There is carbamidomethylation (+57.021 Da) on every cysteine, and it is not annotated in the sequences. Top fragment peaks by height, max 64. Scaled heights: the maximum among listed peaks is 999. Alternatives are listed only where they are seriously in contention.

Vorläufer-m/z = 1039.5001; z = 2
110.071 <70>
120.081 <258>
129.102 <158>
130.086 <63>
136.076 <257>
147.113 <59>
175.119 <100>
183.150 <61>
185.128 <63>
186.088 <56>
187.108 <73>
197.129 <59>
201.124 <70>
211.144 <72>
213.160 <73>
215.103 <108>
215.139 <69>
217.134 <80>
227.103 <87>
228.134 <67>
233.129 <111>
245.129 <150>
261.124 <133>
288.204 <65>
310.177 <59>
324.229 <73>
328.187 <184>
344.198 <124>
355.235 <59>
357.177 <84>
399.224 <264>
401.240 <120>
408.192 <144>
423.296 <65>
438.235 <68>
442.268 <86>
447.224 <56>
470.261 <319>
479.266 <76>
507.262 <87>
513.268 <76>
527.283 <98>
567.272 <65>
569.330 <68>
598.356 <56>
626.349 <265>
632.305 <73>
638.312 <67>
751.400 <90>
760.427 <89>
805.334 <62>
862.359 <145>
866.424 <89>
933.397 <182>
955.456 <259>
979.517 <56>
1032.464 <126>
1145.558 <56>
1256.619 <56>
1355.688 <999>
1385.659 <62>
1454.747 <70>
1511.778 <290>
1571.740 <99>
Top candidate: YPFVWENYIDLAEQYK, firm, 99%
PTMs: none; Molecular formula: C101H136N20O28; Calculated monoisotopic mass: 2076.9833 Da; Error: +1.1 ppm; Intensity explained: 28%; Cleavages seen: 13 of 15; Order taken from the database: Y1-P2, N7-Y8
Peaks accounted for:
147.113 y_1
310.177 y_2
438.235 y_3
567.272 y_4
638.312 y_5
751.400 y_6
866.424 y_7
979.517 y_8
1256.619 y_10
1385.659 y_11
1571.740 y_12
261.124 b_2
408.192 b_3
507.262 b_4
129.102 y_1-H2O
130.086 y_1-NH3
233.129 a_2
479.266 a_4
344.198 internal PFV
120.081 F immonium
136.076 Y immonium

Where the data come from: Enzyme: trypsin. Acquisition: HCD on Orbitrap Exploris 480.